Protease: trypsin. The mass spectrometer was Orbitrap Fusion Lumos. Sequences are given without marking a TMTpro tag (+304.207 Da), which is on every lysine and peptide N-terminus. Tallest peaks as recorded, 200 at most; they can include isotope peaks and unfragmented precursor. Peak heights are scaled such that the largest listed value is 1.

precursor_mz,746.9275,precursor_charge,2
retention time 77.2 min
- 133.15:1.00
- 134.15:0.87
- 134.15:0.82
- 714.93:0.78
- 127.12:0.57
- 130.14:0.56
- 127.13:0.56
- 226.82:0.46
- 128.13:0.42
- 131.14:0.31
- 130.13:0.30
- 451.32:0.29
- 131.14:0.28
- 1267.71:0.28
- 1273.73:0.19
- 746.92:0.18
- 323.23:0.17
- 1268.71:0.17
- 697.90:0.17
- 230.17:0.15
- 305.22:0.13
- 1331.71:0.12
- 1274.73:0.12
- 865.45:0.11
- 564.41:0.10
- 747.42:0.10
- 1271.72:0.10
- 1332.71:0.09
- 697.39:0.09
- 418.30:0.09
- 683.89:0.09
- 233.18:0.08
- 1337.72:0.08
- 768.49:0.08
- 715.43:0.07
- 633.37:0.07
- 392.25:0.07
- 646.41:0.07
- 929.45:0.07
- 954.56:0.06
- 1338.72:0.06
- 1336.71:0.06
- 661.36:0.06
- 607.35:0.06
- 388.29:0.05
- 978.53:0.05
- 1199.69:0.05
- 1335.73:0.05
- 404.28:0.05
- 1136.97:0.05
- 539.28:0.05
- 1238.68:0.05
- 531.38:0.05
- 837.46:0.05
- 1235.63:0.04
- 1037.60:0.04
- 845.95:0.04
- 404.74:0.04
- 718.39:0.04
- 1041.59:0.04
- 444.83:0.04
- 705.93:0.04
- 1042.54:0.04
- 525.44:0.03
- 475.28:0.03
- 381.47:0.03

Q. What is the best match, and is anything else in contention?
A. SM(ox)WGFLK
Confidence in the match: near certain
Other contenders: none in contention

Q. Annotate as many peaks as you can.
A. 127.12 tag reporter | 127.13 tag reporter | 128.13 tag reporter | 130.13 tag reporter | 130.14 tag reporter | 131.14 tag reporter | 131.14 tag reporter | 133.15 tag reporter | 134.15 tag reporter | 134.15 tag reporter | 305.22 intact tag | 392.25 b1 | 451.32 y1 | 475.28 b2-CH4SO | 539.28 b2 | 564.41 y2 | 661.36 b3-CH4SO | 714.93 p-CH4SO 2+ | 715.43 p-CH4SO 2+ iso1 | 718.39 b4-CH4SO | 746.92 p 2+ | 747.42 p 2+ iso1 | 768.49 y4 | 865.45 b5-CH4SO | 929.45 b5 | 954.56 y5 | 978.53 b6-CH4SO | 1042.54 b6

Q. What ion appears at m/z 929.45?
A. You are looking at b5 at m/z 929.45, which corresponds to the first 5 residues (SMWGF), charge 1+.

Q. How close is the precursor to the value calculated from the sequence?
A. Theoretical m/z = 746.9275, thus error = 0.0 ppm.

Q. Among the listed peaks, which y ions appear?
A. y1, y2, y4 and y5.